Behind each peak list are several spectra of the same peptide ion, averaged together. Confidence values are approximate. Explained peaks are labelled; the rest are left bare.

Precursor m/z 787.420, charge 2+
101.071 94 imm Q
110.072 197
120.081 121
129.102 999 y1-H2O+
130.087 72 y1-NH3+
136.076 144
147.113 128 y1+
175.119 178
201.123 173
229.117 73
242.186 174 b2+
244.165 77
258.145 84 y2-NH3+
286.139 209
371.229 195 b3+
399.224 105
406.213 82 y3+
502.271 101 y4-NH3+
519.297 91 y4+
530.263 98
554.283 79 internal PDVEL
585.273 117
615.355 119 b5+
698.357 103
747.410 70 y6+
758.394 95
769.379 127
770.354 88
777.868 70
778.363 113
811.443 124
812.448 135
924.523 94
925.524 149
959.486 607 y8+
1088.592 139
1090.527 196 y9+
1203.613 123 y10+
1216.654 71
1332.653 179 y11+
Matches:
1. LKELMPDVELMQK [0.99]
Chemical formula: C69H120N16O21S2; Monoisotopic mass: 1572.8255 Da; Protein: AsmA family protein YhjG (yhjG, P37645); Location: 486-498; Order taken from the database: L1-K2, P6-D7, V8-E9, M11-Q12

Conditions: The material is from Escherichia coli. The data were collected using HCD fragmentation.